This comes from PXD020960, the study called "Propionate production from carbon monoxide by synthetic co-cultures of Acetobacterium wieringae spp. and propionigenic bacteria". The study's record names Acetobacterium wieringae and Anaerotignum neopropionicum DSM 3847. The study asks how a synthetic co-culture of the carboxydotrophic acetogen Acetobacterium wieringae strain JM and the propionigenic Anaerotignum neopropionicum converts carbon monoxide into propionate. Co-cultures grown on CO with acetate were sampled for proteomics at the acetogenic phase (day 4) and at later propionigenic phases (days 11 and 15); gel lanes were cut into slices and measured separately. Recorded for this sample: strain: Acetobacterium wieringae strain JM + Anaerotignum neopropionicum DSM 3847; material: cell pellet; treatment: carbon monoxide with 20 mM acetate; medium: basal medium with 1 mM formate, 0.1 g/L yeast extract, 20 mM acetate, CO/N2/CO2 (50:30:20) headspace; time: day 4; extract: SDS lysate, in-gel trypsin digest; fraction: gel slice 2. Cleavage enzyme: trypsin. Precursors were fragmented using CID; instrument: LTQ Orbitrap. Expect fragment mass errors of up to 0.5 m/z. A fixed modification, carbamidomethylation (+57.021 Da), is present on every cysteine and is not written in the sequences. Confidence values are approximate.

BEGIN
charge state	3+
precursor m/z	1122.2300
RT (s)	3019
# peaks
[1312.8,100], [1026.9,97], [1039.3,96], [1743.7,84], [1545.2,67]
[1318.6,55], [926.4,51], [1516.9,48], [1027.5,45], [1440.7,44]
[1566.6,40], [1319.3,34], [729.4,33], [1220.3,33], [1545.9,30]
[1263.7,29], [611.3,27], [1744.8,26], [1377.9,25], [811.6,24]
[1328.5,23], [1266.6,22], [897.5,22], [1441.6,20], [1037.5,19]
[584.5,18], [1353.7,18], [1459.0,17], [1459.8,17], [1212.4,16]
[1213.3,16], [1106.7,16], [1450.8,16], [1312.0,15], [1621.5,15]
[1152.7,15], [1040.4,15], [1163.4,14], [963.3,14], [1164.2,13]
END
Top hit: FKPENIPDTGNVPLVGDMSSNILSEVYDVSK, probability 0.99
Chemical formula: C148H234N36O51S
Matched intensity: 81%
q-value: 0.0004
Protein's organism: Acetobacterium wieringae
Fragment ions: 611.3 y5+ | 926.4 y8+ | 1039.3 y9+ | 1152.7 y10+ | 1266.6 y11+ | 1353.7 y12+ | 1440.7 y13+ | 1743.7 y16+ | 1026.9 y19++ | 1212.4 y23++ | 1318.6 y25++ | 1545.2 y29++ | 729.4 b6+ | 1312.8 b12+ | 811.6 b15++ | 897.5 b17++ | 963.3 b18++ | 1163.4 b22++ | 1220.3 b23++ | 1263.7 b24++ | 1328.5 b25++ | 1377.9 b26++ | 1459.0 b27++ | 1516.9 b28++ | 1566.6 b29++ | 1040.4 y9+ M+1 | 1441.6 y13+ M+1 | 1744.8 y16+ M+1